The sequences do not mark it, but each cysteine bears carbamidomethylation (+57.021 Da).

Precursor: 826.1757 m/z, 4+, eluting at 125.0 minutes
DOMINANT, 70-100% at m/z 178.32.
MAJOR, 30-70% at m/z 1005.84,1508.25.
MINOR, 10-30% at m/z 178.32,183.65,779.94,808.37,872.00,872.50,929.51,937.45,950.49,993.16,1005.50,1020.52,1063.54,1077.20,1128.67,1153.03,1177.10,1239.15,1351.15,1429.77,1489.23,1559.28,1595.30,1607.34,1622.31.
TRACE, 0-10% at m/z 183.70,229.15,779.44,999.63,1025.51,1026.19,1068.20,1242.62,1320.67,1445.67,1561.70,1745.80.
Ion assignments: 1005.84 = z27+++ isotope, 872.50 = c16++ isotope, 929.51 = c17++, 872.00 = c16++, 1128.67 = c11+, 808.37 = y15-H2O++, 1005.50 = z27+++, 1429.77 = c13+, 993.16 = c27+++, 1351.15 = z24++, 779.94 = c14++ isotope, 937.45 = z17++, 1177.10 = c21++, 950.49 = z9+, 1489.23 = c27++, 779.44 = c14++, 1242.62 = c22++, 1320.67 = c24++, 229.15 = y2+, 1561.70 = z14+H+, 1745.80 = z16+, 999.63 = c10+, 1445.67 = z13+
Peptide: AVTSILRVAAEDWKKGDTFSCMVGHEALPL
Confidence: probable
Other possibilities: -
PTMs: only the fixed ones
Chemical formula: C146H233N39O44S2
Monoisotopic mass: 3300.6635 Da
Precursor error: +3.1 ppm
Explained intensity: 51%
Bond coverage: 13 of 29
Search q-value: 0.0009
Protein: Immunoglobulin heavy constant alpha 1 (IGHA1, P01876)
Residues: 293-322
Protein's organism: Homo sapiens

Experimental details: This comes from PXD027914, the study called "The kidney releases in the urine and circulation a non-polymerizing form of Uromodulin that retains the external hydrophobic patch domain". The sample was obtained from Homo sapiens. Conditions of this sample: method: Orbitrap Fusion Lumos, chymotrypsin digest, EThcD. The protease used was chymotrypsin. Dissociation method: EThcD.